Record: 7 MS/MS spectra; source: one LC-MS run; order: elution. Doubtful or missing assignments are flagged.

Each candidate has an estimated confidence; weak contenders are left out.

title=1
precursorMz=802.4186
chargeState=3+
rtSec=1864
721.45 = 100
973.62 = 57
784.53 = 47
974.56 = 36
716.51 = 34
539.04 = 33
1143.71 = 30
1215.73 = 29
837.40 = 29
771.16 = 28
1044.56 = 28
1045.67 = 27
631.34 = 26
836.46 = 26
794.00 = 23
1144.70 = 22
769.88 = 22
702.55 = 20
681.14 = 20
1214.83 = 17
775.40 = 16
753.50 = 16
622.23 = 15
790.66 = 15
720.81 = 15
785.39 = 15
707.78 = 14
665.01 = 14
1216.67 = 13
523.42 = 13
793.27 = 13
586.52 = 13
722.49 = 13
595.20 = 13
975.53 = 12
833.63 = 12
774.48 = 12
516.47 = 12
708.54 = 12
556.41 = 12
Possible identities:
1) QDGQRPGTVHIAVAHDAQVFTR picked at isotope +2	0.85
Assignments: 539.04 b10^2+; 586.52 b11-18^2+; 721.45 y6; 722.49 y6 M+1; 784.53 b15^2+; 836.46 y7; 973.62 y8; 974.56 y8 M+1; 1044.56 y9; 1143.71 y10; 1144.70 y10 M+1; 1214.83 y11

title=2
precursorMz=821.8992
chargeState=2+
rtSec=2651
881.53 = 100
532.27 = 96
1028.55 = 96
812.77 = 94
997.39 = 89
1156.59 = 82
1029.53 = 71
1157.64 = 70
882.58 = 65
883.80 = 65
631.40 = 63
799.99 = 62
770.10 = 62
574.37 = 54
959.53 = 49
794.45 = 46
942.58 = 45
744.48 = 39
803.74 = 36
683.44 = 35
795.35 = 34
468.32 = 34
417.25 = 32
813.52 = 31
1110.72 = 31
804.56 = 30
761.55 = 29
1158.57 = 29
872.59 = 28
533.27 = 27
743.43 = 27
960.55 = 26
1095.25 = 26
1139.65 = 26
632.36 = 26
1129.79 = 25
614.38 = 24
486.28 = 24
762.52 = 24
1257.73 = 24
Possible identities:
1) VGETVQFSYVDQNR picked at isotope +1	0.99
Assignments: 417.25 y3; 468.32 b5-18; 486.28 b5; 532.27 y4; 533.27 y4 M+1; 614.38 b6; 631.40 y5; 632.36 y5 M+1; 743.43 b7-18 or y12^2+; 761.55 b7; 794.45 y6; 812.77 p-18^2+; 881.53 y7; 882.58 y7 M+1; 1028.55 y8; 1029.53 y8 M+1; 1110.72 b10; 1139.65 y9-17; 1156.59 y9; 1157.64 y9 M+1

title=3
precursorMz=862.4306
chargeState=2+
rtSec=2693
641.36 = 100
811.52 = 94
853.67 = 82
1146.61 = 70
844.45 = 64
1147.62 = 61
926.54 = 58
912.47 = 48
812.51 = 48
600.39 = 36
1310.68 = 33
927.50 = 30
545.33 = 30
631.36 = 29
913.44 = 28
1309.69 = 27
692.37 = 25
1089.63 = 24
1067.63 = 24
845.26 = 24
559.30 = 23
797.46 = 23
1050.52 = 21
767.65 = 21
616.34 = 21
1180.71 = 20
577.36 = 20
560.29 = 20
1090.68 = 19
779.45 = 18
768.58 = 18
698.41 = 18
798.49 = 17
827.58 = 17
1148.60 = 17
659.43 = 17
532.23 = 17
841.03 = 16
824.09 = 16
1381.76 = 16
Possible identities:
1) TGIAAYGYDPNPSLQR picked at isotope +1	0.90
Assignments: 545.33 y9^2+; 559.30 b6-18; 577.36 b6; 600.39 y5; 616.34 b7-18; 779.45 b8-18; 797.46 b8; 811.52 y7; 812.51 y7 M+1; 912.47 b9; 913.44 b9 M+1; 926.54 y8; 927.50 y8 M+1; 1089.63 y9; 1090.68 y9 M+1; 1146.61 y10; 1147.62 y10 M+1; 1309.69 y11

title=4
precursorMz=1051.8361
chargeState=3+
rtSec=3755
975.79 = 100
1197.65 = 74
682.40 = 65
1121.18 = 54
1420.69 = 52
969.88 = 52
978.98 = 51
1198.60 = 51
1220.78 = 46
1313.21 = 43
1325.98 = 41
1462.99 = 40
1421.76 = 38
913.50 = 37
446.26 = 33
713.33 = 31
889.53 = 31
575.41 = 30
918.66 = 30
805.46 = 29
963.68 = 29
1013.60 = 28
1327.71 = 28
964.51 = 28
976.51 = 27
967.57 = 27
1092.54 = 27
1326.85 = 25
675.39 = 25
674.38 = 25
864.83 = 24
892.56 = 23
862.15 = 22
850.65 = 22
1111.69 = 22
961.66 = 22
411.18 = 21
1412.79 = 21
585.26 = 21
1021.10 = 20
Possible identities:
1) IDPTTGQSLGGTSTHTWSGAFSASMVEIGEK picked at isotope +1	0.98
Assignments: 446.26 y4; 575.41 y5; 585.26 b6; 674.38 y6; 713.33 b7; 805.46 y7; 850.65 y16^2+; 862.15 b17-18^2+; 892.56 y8; 913.50 b9; 963.68 y9; 975.79 y29^3+; 1111.69 y22-18^2+ or b12-17; 1197.65 y11; 1198.60 y11 M+1; 1220.78 y24^2+; 1313.21 y26^2+; 1325.98 y13; 1326.85 y13 M+1; 1412.79 y14; 1462.99 y29^2+

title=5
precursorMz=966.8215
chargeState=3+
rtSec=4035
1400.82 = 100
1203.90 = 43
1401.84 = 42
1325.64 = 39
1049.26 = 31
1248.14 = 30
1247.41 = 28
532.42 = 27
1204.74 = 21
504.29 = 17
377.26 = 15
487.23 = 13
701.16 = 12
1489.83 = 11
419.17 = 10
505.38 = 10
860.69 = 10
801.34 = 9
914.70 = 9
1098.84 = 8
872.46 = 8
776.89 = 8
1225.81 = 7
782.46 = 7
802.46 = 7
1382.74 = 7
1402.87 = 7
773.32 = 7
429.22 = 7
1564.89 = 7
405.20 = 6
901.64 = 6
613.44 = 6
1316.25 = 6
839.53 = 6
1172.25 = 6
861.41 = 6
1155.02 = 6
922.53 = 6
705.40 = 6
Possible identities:
1) TFGVSPIVALNVFPDDHDDEIDAVRR picked at isotope +1	0.85
Assignments: 377.26 a4; 405.20 b4; 487.23 y8^2+; 613.44 y10^2+; 776.89 y13^2+; 801.34 b8; 872.46 b9; 1049.26 y18^2+; 1098.84 y19^2+; 1155.02 y20^2+; 1203.90 y21^2+; 1247.41 y22^2+; 1316.25 y24-18^2+; 1325.64 y24^2+

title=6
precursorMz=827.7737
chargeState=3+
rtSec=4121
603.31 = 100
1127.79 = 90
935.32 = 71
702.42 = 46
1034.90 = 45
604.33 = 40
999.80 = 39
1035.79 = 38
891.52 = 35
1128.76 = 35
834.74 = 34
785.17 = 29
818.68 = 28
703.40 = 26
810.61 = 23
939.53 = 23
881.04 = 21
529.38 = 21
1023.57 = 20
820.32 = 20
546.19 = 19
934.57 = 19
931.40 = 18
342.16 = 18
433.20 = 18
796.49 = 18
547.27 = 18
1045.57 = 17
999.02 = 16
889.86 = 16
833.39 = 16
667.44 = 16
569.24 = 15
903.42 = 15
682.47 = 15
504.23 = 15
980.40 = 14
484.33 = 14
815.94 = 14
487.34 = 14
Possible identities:
1) LIN[+0.9840]AAESIVSDSLTGLASAHPGSIR picked at isotope +1	0.60
Assignments: 342.16 b3; 484.33 b5; 529.38 y5; 682.47 b7-18; 785.17 y16^2+; 796.49 b8-17; 834.74 y17^2+; 934.57 y19^2+; 999.02 y20^2+; 1034.90 y21^2+; 1127.79 y23^2+

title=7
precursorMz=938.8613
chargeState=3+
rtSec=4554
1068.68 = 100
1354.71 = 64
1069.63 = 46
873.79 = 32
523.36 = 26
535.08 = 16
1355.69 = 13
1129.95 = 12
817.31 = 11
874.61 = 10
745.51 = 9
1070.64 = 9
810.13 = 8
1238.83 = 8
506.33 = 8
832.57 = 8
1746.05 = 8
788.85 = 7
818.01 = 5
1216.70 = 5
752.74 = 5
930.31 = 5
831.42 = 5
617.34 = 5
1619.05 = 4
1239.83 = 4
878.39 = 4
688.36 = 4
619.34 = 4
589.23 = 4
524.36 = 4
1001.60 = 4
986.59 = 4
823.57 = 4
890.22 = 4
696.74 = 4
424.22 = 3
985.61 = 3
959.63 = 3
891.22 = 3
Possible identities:
1) GYLGLLKPFGAM[+15.9949]VLVGLPPEGLEISAR picked at isotope +1	0.90
Assignments: 535.08 y10^2+; 617.34 b6; 688.36 y6; 745.51 y7 or b7; 817.31 b16^2+; 873.79 b17^2+; 986.59 y19^2+; 1068.68 y10; 1069.63 y10 M+1; 1238.83 y12; 1239.83 y12 M+1; 1746.05 b17

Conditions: Sample: Cutibacterium granulosum DSM 20700. Protease used: trypsin. Spectra were recorded on Orbitrap Fusion Lumos using CID fragmentation. Low-resolution MS/MS; allow 0.5 m/z on fragment masses.